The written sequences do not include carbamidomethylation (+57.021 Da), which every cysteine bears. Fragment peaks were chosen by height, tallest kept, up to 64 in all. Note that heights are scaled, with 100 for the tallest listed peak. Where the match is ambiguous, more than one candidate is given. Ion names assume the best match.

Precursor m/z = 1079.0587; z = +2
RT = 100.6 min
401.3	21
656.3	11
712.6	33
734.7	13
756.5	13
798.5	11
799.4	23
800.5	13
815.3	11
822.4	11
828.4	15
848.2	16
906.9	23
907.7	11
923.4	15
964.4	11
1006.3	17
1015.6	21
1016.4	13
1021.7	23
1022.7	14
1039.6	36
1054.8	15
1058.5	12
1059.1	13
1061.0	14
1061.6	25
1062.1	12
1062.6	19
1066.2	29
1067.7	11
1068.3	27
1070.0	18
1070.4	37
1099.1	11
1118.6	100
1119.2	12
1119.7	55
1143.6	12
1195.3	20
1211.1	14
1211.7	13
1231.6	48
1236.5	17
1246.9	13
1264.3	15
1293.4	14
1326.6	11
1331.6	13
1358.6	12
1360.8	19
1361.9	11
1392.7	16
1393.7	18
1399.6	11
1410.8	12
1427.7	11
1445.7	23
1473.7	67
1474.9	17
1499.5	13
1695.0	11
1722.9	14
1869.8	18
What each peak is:
  401.3 y3+
  712.6 y6+
  799.4 y7+
  1061.6 y9+
  1118.6 y10+
  1231.6 y11+
  1473.7 y13+
  798.5 b7+
  1039.6 b9+
  1211.7 b11+
  1358.6 b12+
  1445.7 b13+
  1869.8 b17+
  1021.7 b9-H2O+
  1427.7 b13-H2O+
  656.3 a6+
  1070.4 precursor-H2O++
  800.5 y7+ M+1
  1022.7 b9-H2O+ M+1
  1474.9 y13+ M+1
Candidate peptides:
* IVDDQINQLGDM(+15.99)SPTLLLR [firm, 99%]
Formula: C92H157N25O32S
Calculated monoisotopic mass: 2156.1147 Da
Precursor mass error: -5.5 ppm
Backbone bonds with an ion: 10 of 18
Protein match: Heterokaryon incompatibility domain-containing protein (AB1Y20_018942, A0AB34JPV5)
Species: Prymnesium parvum
Order taken from the database: I1-I6, P14-L16, L18-R19

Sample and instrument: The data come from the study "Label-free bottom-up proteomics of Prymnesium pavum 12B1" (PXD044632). Species sampled: Prymnesium parvum. The sample: strain: 12B1; material: lyophilized cell pellet; extract: tryptic peptides (urea/SDS lysate). Cleaved with trypsin. The measurements used Orbitrap Fusion as the mass spectrometer and CID for fragmentation. Low-resolution MS/MS; allow 0.5 m/z on fragment masses.